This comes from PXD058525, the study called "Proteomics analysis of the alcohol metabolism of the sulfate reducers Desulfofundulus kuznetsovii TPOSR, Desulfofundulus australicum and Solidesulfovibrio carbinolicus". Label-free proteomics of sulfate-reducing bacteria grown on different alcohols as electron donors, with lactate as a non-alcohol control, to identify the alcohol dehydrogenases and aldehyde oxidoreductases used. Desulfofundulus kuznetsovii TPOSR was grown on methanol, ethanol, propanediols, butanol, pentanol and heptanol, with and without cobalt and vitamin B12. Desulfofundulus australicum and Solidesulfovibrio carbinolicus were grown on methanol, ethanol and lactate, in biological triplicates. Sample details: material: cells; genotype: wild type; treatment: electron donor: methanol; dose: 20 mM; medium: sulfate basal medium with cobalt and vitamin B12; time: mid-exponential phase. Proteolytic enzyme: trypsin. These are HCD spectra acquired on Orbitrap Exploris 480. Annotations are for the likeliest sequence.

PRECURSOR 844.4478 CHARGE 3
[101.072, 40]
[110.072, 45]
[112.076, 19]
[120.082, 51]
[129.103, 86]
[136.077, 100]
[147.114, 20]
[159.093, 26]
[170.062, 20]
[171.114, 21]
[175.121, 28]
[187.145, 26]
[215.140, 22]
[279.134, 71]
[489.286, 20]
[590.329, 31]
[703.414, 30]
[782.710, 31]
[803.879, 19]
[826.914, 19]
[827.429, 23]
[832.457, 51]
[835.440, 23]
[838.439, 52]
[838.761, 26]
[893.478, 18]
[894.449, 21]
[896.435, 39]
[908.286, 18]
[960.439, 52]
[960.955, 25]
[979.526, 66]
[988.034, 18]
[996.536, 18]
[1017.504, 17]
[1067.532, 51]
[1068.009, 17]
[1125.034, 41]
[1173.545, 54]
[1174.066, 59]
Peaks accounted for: 175.12: y1; 489.29: y4; 590.33: y5; 703.41: y6; 832.46: y7; 979.53: y8; 988.03: y17^2; 101.07: a1; 838.44: precursor-H2O^3; 120.08: F immonium
Best candidate: QQAAASPDKLLSDNLFELTSVQR [probable, 90%]
Molecular formula: C109H179N31O38; Theoretical neutral mass: 2530.3027 Da; Error: +7.4 ppm; Intensity explained: 27%; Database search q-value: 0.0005; From protein: NlpC/P60 family protein (C3Y92_08195, A0A4P6HJD1); Residues: 94-116; Neutral mass: 2530.322 Da; Order taken from the database: Q1-S6, P7-L15, S20-Q22